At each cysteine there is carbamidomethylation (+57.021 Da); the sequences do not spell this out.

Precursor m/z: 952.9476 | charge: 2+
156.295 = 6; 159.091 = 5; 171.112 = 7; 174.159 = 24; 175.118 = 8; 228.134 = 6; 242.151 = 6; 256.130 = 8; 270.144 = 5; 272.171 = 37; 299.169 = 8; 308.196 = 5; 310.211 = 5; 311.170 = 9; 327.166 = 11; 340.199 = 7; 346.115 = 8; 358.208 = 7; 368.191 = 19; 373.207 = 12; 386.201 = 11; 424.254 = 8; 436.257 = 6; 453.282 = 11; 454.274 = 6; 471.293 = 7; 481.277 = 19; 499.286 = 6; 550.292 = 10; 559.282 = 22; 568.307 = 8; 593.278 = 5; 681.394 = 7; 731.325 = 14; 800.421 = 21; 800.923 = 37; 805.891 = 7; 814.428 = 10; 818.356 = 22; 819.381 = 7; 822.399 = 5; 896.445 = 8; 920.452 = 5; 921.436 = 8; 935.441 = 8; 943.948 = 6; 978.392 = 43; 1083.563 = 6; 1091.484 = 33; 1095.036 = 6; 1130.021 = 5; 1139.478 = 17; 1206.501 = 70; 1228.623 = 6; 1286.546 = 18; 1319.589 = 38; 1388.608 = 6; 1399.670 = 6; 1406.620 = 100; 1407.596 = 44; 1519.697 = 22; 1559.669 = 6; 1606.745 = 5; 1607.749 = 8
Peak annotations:
175.118	y1
272.171	y2
559.282	y5
731.325	y7
818.356	y8
978.392	y9
1091.484	y10
1206.501	y11
1319.589	y12
1406.620	y13
1519.697	y14
1606.745	y15
242.151	b3
299.169	b4
386.201	b5
499.286	b6
814.428	b9
1388.608	y13-H2O
368.191	b5-H2O
481.277	b6-H2O
568.307	b7-H2O
681.394	b8-H2O
358.208	a5
471.293	a6
943.948	prec-H2O²⁺
171.112	int GL
228.134	int GLG
1607.749	y15 13C
Leading candidate: AGLGSISLDLCSGDTGEPR
Confidence: 0.99
Formula: C77H129N23O31S | Mass error: -7.3 ppm | Matched intensity: 60% | Bonds covered: 13 of 18 | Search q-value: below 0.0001 | Source protein: eEF1A lysine and N-terminal methyltransferase (Mettl13, G3GZJ7) | Position in protein: 263-281 | Protein's organism: Cricetulus griseus

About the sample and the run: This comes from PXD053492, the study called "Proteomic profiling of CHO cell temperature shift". The sample was obtained from Cricetulus griseus. Recorded for this sample: strain: CHO-K1 (monoclonal antibody producing); material: cells; medium: SFM-II; treatment: temperature shift to 31 °C. Proteins were digested with trypsin. Run on Orbitrap Eclipse, fragmented with HCD.